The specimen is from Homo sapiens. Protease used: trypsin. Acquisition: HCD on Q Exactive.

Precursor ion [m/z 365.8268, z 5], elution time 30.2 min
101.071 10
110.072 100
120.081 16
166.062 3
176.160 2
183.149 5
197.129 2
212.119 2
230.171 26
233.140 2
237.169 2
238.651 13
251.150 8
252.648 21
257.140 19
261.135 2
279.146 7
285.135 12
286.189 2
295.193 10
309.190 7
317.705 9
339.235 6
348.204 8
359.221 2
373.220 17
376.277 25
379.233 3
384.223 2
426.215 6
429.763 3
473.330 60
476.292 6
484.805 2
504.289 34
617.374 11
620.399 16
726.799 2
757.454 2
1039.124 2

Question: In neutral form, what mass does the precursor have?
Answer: 1824.098 Da, i.e. (m/z − 1.00728) × 5.

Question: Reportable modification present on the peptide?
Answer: Affirmative: a TMT 6/10/11-plex tag on the N-terminus and a TMT 6/10/11-plex tag on K11.

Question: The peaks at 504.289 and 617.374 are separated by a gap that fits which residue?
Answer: With a residue mass of 113.084, leucine or isoleucine (L/I) matches the gap of 113.085.

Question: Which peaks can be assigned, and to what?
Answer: 376.277 is y1+ +K[+229.1629], 473.330 is y2+ +P, 237.169 is y2++, 620.399 is y3+ +F, 757.454 is y4+ +H, 379.233 is y4++, 504.289 is b2+ +[+229.1629]-HH, 252.648 is b2++, 617.374 is b3+ +L, 309.190 is b3++, 373.220 is b4++ +Q, 429.763 is b5++ +I, 339.235 is a1+, 476.292 is a2+, 251.150 is internal-HL, 257.140 is internal-HF-CO, 285.135 is internal-HF, 348.204 is internal-PIH, 101.071 is immonium Q, 110.072 is immonium H, 120.081 is immonium F, 230.171 is cleaved tag

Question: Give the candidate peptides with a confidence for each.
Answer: [+229.1629]-HHLQIPIHFPK[+229.1629] (prob. 99%)

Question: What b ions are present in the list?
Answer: b2, b3, b4 and b5.

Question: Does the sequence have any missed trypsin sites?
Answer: None present.

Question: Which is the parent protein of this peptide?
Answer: Glutathione S-transferase kappa 1 (GSTK1, Q9Y2Q3), residues 75 to 85.

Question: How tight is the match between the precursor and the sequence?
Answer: Calc. m/z 365.8258, error +2.6 ppm.